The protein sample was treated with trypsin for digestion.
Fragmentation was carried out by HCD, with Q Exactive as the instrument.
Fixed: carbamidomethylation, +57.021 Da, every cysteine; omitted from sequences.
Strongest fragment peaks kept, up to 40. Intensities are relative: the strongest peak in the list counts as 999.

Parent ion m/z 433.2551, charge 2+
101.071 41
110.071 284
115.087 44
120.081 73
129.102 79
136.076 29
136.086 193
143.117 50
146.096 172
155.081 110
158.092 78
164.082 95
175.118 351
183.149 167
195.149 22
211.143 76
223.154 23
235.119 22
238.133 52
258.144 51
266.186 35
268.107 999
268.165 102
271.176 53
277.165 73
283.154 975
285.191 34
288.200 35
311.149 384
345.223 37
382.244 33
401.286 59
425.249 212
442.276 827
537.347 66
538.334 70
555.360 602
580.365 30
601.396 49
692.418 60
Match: (+26)-FHLPGIR
P(correct): 90%
Modifications: an acetaldehyde adduct on the N-terminus; Monoisotopic mass: 864.4970 Da; Mass error: -1.6 ppm; Intensity explained: 69%; Bonds covered: 6 of 6; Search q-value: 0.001
Fragment annotation: 110.071 is imm. H, 120.081 is imm. F, 146.096 is a1, 155.081 is PG internal, 158.092 is y1-NH3, 175.118 is y1, 183.149 is LP-CO internal, 211.143 is LP internal, 268.165 is LPG internal, 271.176 is y2-NH3, 283.154 is a2, 288.200 is y2, 311.149 is b2, 345.223 is y3, 425.249 is y4-NH3, 442.276 is y4, 538.334 is y5-NH3, 555.360 is y5, 692.418 is y6